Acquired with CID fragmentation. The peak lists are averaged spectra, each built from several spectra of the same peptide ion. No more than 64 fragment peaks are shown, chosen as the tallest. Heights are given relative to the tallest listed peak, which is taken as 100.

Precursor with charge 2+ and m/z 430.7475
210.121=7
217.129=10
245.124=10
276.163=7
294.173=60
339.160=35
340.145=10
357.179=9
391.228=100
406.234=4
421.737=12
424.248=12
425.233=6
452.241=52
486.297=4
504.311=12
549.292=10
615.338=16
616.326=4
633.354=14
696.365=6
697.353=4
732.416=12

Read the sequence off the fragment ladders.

The 2+ precursor at m/z 430.7475 corresponds to a neutral mass of 859.480 Da.

From the C-terminus, the y series, with water plus one proton (19.018) as its origin:
y2 294.173: +275.155 = a gap that may be F + K (this step gives no order)
y3 391.228: +97.055 = P
y4 504.311: +113.083 = L/I
y5 633.354: +129.043 = E
y6 732.416: +99.062 = V
Subtract the last y ion from the whole peptide (MH+): 128.07 = Q

Reading, N- to C-terminus: QVELP(275.155 Da) (unresolved stretches are given as masses). Each L may be isoleucine.

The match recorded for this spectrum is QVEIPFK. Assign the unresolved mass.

FK weighs 275.163, for the gap of 275.155.
Whole peptide: calculated 859.480 Da, measured 859.480.

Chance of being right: 99%
Explained peaks: 294.173: y2; 391.228: y3; 504.311: y4; 633.354: y5; 732.416: y6; 357.179: b3; 276.163: y2-18; 486.297: y4-18; 615.338: y5-18; 616.326: y5-17; 210.121: b2-18; 339.160: b3-18; 340.145: b3-17; 452.241: b4-18; 549.292: b5-18; 696.365: b6-18; 697.353: b6-17; 421.737: parent-18^2+; 217.129: int. PF-28; 245.124: int. PF